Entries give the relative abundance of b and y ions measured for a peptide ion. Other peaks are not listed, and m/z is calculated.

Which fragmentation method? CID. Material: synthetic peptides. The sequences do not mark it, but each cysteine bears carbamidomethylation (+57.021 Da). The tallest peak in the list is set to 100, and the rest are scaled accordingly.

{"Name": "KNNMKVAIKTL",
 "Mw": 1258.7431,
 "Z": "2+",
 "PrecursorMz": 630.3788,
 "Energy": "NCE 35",
 "masses": [514.308,564.832,566.331,899.513,1027.608,361.245,1131.655,715.392,616.324,474.329,786.429,1017.612,450.260,357.188,903.570,772.529,233.150,243.145,644.434,488.229,509.310,358.200,452.288,273.186],
 "heights": [100,93,55,43,19,16,15,11,9,9,9,8,7,7,7,6,6,5,5,5,4,4,4,1],
 "label": ["b9++","b10++","y10++","b8+","b9+","y3+","y10+","b6+","b5+","y4+","b7+","y9+","b8++","b3+","y8+","y7+","y2+","b2+","y6+","b4+","y9++","b6++","y8++","y5++"]}

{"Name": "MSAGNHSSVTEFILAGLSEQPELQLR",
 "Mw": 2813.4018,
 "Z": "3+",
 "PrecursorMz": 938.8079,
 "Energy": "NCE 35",
 "masses": [1030.491,755.441,883.500,1099.574,1012.542,1200.081,901.941,801.883,858.425,1264.110,1022.060,966.462,1269.680,773.372,416.262,1101.463,1361.615,529.346,1212.658,1545.737,737.853,681.311,1474.699,783.946,1340.717,1079.018,1248.531,871.373,857.480,727.404,658.388,288.203,972.420,972.525,772.304,1177.621,635.344,1065.576,670.862,1453.801,606.833,598.240,624.769,685.272,1715.842,1602.758,1234.643,378.224,442.253,1298.672,550.291,1931.917,461.181,329.698,343.140,551.235,436.190,1566.885,347.138,290.117,1802.874],
 "heights": [100,80,32,29,28,27,27,23,23,20,16,12,11,10,7,5,5,5,5,4,4,3,3,3,3,3,3,2,2,2,2,2,2,2,2,2,2,1,1,1,1,1,1,1,1,1,1,1,1,1,1,1,1,1,1,1,1,1,1,1,1],
 "label": ["b20++","y6+","y7+","y9+","y8+","b23++","b18++","b16++","b17++","b24++","y18++","b19++","y11+","b15++","y3+","b11+","b13+","y4+","y10+","b15+","b14++","b13++","b14+","y14++","y12+","b21++","b12+","b9+","y15++","y13++","y5+","y2+","b10+","y17++","b8+","y21++","y11++","y19++","y12++","y13+","y10++","b6+","b12++","b7+","b17+","b16+","y22++","y6++","y7++","y24++","y9++","b19+","b5+","y5++","b7++","b11++","b9++","y14+","b4+","b3+","b18+"]}

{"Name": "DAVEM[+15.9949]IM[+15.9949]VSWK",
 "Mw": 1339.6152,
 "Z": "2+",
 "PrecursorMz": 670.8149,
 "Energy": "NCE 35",
 "masses": [1055.490,420.224,577.783,921.406,519.293,926.447,528.249,779.412,822.337,1008.438,333.192,562.218,1194.517,286.140,415.182,613.301,666.328,1154.558,675.302,463.727,390.210],
 "heights": [100,96,82,70,53,51,40,38,32,32,28,22,19,18,9,8,6,5,3,3,3],
 "label": ["y8+","y3+","y9++","b8+","y4+","y7+","y8++","y6+","b7+","b9+","y2+","b5+","b10+","b3+","b4+","y10++","y5+","y9+","b6+","y7++","y6++"]}

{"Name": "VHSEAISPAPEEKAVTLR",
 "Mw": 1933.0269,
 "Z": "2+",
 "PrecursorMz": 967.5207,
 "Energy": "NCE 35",
 "masses": [1297.711,1210.679,849.457,637.330,1042.589,724.362,1410.795,524.246,917.987,1481.832,892.452,1697.907,687.451,1113.626,688.346,816.494,1610.875,1545.791,453.209,559.356,559.777,805.941,1247.590,1118.548,741.420,649.359,488.319,389.251,1759.922,288.203,521.798,821.415,1375.685,324.167,1446.722,773.399,880.465,605.843,1646.838,989.505,557.317,823.923,723.865,624.299],
 "heights": [100,98,37,28,22,19,19,15,11,10,9,8,7,6,6,5,5,5,4,4,4,4,4,3,3,3,3,3,3,3,2,2,2,2,1,1,1,1,1,1,1,1,1,1],
 "label": ["y12+","y11+","y16++","b6+","y9+","b7+","y13+","b5+","y17++","y14+","b9+","y16+","y6+","y10+","b13++","y7+","y15+","b15+","b4+","y5+","b11++","y15++","b12+","b11+","y14++","y12++","y4+","y3+","b17+","y2+","y9++","b8+","b13+","b3+","b14+","b15++","b17++","y11++","b16+","b10+","y10++","b16++","b14++","b12++"]}

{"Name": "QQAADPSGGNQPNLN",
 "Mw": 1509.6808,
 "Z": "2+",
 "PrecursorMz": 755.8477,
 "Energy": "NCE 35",
 "masses": [1054.455,457.241,997.470,514.226,1112.497,399.199,698.310,585.299,699.342,813.385,1265.551,926.396,1183.534,328.162,1151.508,900.417,360.188,611.278,246.145,257.124,1378.635,756.363,1254.571,755.332],
 "heights": [100,70,69,45,36,23,18,15,14,11,10,8,5,4,4,4,3,3,2,2,2,1,1,1],
 "label": ["b11+","y4+","y10+","b5+","y11+","b4+","b7+","y5+","y6+","y8+","b13+","b10+","y12+","b3+","b12+","y9+","y3+","b6+","y2+","b2+","b14+","y7+","y13+","b8+"]}

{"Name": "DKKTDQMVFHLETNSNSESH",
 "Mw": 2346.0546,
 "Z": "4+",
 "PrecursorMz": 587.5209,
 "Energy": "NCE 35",
 "masses": [573.226,702.325,559.241,844.409,563.275,459.183,525.261,660.258,615.800,473.272,473.737,659.287,659.311,544.575,750.839,701.305,672.342,787.388,243.109,731.336,592.286,736.864,875.349,547.271,410.869,774.301,630.300,716.357,816.360,880.389,887.925,294.653,372.151,372.224,500.895,448.564,244.129,627.771,438.178,424.203,418.850,946.466,1004.392,944.947,988.426,988.463,358.682,847.398,230.095,287.117,937.902,316.160,283.137,237.140,365.183,239.457,588.299,1052.474,1117.476,1093.535,1116.521,1230.594,1096.500,1343.678,587.262,1472.720,1254.535,1401.603,1500.671,158.429,156.077],
 "heights": [100,96,86,86,78,77,57,52,50,48,48,35,35,33,32,32,31,30,30,28,28,26,26,26,25,24,23,23,21,19,19,18,16,16,15,15,12,11,11,11,11,10,10,10,7,7,7,7,6,5,5,5,4,3,3,2,2,2,2,2,1,1,1,1,1,1,1,1,1,1,1],
 "label": ["y5+","b18+++","y10++","b14++","b14+++","y4+","b13+++","y6+","b10++","b4+","b8++","y17+++","b17+++","y14+++","y13++","y12++","b11++","b13++","y2+","b19+++","b15+++","b12++","y8+","b9++","b10+++","y7+","b16+++","b6+","y14++","y15++","b15++","b5++","y3+","b3+","y13+++","b11+++","b2+","y11++","y8++","b7++","y11+++","b8+","y9+","b16++","y17++","b17++","b6++","b7+","y4++","y5++","y16++","b8+++","b7+++","b4++","b9+++","b6+++","b5+","y18++","y10+","b9+","y19++","b10+","b19++","b11+","y15+++","b12+","y11+","y12+","y13+","b4+++","y1+"]}

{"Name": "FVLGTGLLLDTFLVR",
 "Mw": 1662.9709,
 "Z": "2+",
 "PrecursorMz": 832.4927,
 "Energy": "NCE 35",
 "masses": [863.499,709.424,750.414,976.583,1146.688,801.487,635.388,688.403,545.337,534.340,432.253,1304.757,518.297,914.571,1417.841,652.882,360.228,1247.736,758.958,387.271,274.187,1489.866,1089.667,1130.646,1029.598,1390.798,417.250,575.319,624.372,247.144,1277.714],
 "heights": [100,93,82,80,50,42,36,36,29,29,26,20,19,16,16,15,13,12,12,12,11,11,10,9,9,7,6,6,5,3,2],
 "label": ["y7+","y13++","y6+","y8+","y10+","b8+","y5+","b7+","y9++","y4+","y7++","y12+","b5+","b9+","y13+","y12++","b3+","y11+","y14++","y3+","y2+","b14+","y9+","b11+","b10+","b13+","b4+","b6+","y11++","b2+","b12+"]}

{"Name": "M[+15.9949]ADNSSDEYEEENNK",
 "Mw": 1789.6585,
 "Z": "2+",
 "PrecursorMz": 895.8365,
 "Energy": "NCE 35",
 "masses": [762.326,633.284,925.390,1256.491,1343.523,1169.459,504.241,1054.432,1158.389,866.283,1457.566,375.199,1287.432,1029.347,1572.593,1416.474,737.241,535.182,448.150,1530.517,334.107,786.800,1644.560,729.287,672.265,622.214,822.319,261.156,585.233,628.749],
 "heights": [100,82,81,70,61,51,47,46,36,34,34,31,30,28,28,28,27,23,19,11,10,9,8,6,5,5,4,2,1,1],
 "label": ["y6+","y5+","y7+","y10+","y11+","y9+","y4+","y8+","b10+","b8+","y12+","y3+","b11+","b9+","y13+","b12+","b7+","b5+","b4+","b13+","b3+","y13++","b14+","y12++","y11++","b6+","y14++","y2+","y9++","y10++"]}

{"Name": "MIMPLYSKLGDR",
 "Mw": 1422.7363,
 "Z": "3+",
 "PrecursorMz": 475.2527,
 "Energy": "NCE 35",
 "masses": [646.855,245.132,625.320,376.172,347.167,419.725,175.119,675.378,838.442,539.295,338.193,749.372,567.806,588.346,1048.579,230.629,836.404,482.753,174.087,951.526,290.146,964.499,476.267,1179.619],
 "heights": [100,64,23,17,5,5,4,2,2,2,2,1,1,1,1,1,1,1,1,1,1,1,1,1],
 "label": ["y11++","b2+","b11++","b3+","y3+","y7++","y1+","y6+","y7+","b9++","y6++","b6+","b10++","y5+","y9+","y4++","b7+","b8++","y3++","y8+","y2+","b8+","y8++","y10+"]}

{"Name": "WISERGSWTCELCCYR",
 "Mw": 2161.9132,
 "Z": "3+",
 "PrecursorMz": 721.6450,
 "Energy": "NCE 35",
 "masses": [932.382,658.244,771.328,696.804,632.282,900.370,988.924,498.213,753.346,581.228,530.704,1060.401,824.345,1002.479,674.268,300.171,833.361,816.400,1103.527,672.346,552.267,386.167,338.182,913.376,994.908,888.866,1161.449,501.743,329.625,450.689,746.294,516.245,365.188,336.677,1263.557,1505.684,387.203,1392.600,1665.715,1491.581,1434.560],
 "heights": [100,27,13,12,10,10,8,8,8,7,7,6,5,5,4,4,4,3,3,3,3,2,2,2,2,2,2,2,1,1,1,1,1,1,1,1,1,1,1,1,1],
 "label": ["y14++","y4+","y5+","b11++","b10++","y6+","y15++","y3+","b12++","y8++","y7++","y7+","y12++","b8+","y9++","b2+","b13++","b7+","b9+","b5+","b9++","y5++","y2+","b14++","b15++","y13++","y8+","b8++","y4++","y6++","y11++","b4+","b6++","b5++","b10+","b12+","b3+","b11+","b13+","y11+","y10+"]}